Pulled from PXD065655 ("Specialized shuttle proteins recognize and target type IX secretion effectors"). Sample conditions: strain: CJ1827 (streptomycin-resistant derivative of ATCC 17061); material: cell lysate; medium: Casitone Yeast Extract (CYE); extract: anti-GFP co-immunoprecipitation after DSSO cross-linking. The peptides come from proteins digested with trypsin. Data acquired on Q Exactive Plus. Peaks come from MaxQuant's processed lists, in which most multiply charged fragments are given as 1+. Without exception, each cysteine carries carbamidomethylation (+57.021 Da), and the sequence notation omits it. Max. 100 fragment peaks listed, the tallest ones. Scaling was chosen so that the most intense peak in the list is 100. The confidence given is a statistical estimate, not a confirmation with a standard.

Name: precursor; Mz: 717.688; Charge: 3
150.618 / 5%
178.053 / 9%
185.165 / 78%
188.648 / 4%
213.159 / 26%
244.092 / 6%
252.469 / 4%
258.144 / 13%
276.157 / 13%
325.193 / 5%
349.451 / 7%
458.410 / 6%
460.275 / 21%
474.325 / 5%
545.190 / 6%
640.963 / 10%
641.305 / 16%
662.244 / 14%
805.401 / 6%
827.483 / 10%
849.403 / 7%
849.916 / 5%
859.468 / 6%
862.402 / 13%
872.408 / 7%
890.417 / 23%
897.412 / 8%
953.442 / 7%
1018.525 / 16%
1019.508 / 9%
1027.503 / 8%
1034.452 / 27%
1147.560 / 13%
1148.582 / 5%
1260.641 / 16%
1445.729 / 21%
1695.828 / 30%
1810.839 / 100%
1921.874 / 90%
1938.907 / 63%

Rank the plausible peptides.
VLQDSYNALEKNSNDALEK, near certain, 99%

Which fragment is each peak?
* 1810.84 = y16
* 1921.87 = y17-17
* 185.17 = a2
* 1938.91 = y17
* 1695.83 = y15
* 213.16 = b2
* 890.42 = y8
* 1445.73 = y13
* 460.28 = y4
* 1018.53 = y9
* 1260.64 = y11
* 258.14 = y2-18
* 1147.56 = y10
* 276.16 = y2
* 897.41 = y16-17^2
* 872.41 = y8-18
* 244.09 = internal-QD